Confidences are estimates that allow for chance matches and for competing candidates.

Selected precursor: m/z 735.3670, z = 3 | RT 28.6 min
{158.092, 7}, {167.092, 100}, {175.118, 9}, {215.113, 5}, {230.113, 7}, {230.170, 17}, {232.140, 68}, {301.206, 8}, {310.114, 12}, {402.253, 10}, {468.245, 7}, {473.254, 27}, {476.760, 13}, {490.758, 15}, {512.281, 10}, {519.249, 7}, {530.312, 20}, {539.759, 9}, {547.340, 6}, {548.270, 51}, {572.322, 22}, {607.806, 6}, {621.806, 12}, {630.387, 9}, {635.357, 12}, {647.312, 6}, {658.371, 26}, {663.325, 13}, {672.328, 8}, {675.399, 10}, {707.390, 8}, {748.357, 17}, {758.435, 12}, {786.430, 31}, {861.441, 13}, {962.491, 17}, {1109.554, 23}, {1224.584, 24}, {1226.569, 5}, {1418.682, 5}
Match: (tmt)-ATQQQH(cam)DFTLTQTADGR
Assignment confidence: fairly confident
Modified residues: a TMT 6/10/11-plex tag on the N-terminus and carbamidomethylation on H6 | Chemical formula: C89[13C]4H147N28[15N]O33 | Error: -1.3 ppm | Intensity explained: 65% | Bonds covered: 14 of 16 | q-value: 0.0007 | Source protein: DNA-dependent protein kinase catalytic subunit (PRKDC, P78527) | Residues the ladder does not order: T13-D15
Matched peaks: y1 175.12, y2 232.14, y5 519.25, y6 647.31, y7 748.36, y8 861.44, y9 962.49, y10 1109.55, y11 1224.58, b1 301.21, b2 402.25, b3 530.31, b4 658.37, b5 786.43, b6^2 490.76, b7^2 548.27, b8^2 621.81, b9^2 672.33, y1-17 158.09, y2-17 215.11, b7-17^2 539.76, b9-18^2 663.33, a5 758.44, int(TQ) 230.11, int(H(cam)D) 310.11, intact tag 230.17

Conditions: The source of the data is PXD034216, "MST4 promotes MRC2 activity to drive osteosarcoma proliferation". Origin (species): Homo sapiens. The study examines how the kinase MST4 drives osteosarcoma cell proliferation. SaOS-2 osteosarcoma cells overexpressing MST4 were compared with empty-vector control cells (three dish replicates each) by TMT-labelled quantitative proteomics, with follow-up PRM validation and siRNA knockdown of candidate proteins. Recorded for this sample: strain: SaOS-2; material: osteosarcoma cells; tmt mix: MST4 overexpression and empty vector control, three replicates each. Digestion of the proteins employed trypsin. These are HCD spectra acquired on Orbitrap Fusion.